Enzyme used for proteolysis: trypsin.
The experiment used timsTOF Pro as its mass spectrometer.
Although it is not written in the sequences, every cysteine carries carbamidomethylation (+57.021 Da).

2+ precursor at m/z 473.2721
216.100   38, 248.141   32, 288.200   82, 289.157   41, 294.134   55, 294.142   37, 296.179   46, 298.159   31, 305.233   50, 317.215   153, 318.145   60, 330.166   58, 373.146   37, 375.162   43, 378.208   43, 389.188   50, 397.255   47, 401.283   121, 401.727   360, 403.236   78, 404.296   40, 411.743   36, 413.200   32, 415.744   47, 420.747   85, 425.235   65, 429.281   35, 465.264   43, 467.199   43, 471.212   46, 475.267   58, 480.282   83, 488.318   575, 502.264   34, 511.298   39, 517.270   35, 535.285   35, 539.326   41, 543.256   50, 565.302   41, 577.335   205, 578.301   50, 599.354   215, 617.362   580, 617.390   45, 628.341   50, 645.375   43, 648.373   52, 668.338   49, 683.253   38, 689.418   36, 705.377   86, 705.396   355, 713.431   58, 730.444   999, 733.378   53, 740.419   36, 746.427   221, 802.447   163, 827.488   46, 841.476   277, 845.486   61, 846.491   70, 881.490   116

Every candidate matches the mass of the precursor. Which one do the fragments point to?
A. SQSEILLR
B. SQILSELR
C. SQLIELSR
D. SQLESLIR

Answer: D
The matched b and y ions number 4 for A, 4 for B, 3 for C and 6 for D.

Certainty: confident, 99%
Assigned peaks:
216.100	b2
288.200	y2
330.166	int LES
401.283	y3
420.747	y7-18^2+
488.318	y4
599.354	y5-18
617.362	y5
713.431	y6-17
730.444	y6
841.476	y7-17